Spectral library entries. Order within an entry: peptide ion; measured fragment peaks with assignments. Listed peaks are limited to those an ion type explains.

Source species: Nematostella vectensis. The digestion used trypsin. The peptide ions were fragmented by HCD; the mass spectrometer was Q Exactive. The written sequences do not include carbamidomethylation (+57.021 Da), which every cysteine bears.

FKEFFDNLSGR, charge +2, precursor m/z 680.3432
102.056[9][immonium E] 120.081[57][immonium F] 175.120[23][y1+] 276.172[45][b2+] 319.174[10][y3+] 387.201[9][b3-H2O+]
405.215[36][b3+] 546.302[27][y5+] 606.808[18][y10++] 661.328[18][y6+] 808.399[40][y7+] 955.466[60][y8+]
1066.500[13][y9-H2O+] 1084.509[100][y9+]
Confidence in the match: 0.99

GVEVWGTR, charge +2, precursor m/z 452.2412
72.082[57][immonium V] 74.061[10][immonium T] 84.045[10][immonium E-H2O] 102.056[19][immonium E] 129.103[100][a2+] 157.098[49][b2+]
159.092[15][immonium W] 175.119[17][y1+] 201.124[19][internal VE-CO] 229.118[9][internal VE] 251.624[8][y4-NH3++] 258.146[3][a3+]
286.140[22][b3+] 333.188[30][y3+] 502.240[3][y4-NH3+] 519.269[50][y4+] 618.339[24][y5+] 729.372[3][y6-H2O+]
747.381[33][y6+]
Confidence in the match: 0.95

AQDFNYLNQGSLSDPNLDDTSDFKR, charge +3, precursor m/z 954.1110
200.104[57][b2+] 201.124[7][internal SL] 212.104[25][internal PN] 243.111[11][internal NQ] 244.093[13][internal QD] 262.119[7][internal FN]
298.104[14][b3-NH3+] 315.130[64][b3+] 377.146[17][internal DFN] 450.287[25][y3+] 559.214[24][b5-NH3+] 576.248[19][b5+]
652.345[7][y5+] 654.319[55][y11++] 722.284[7][b6-NH3+] 753.391[21][y6+] 852.395[7][b7+] 868.419[24][y7+]
883.916[13][y16++] 983.453[34][y8+] 1004.966[15][y18++] 1005.469[27][y18++ isotope] 1061.511[19][y19++] 1096.529[7][y9+]
1143.038[7][y20++] 1200.057[15][y21++] 1307.626[100][y11+] 1331.107[15][y23++] 1422.653[13][y12+]
Confidence in the match: 0.99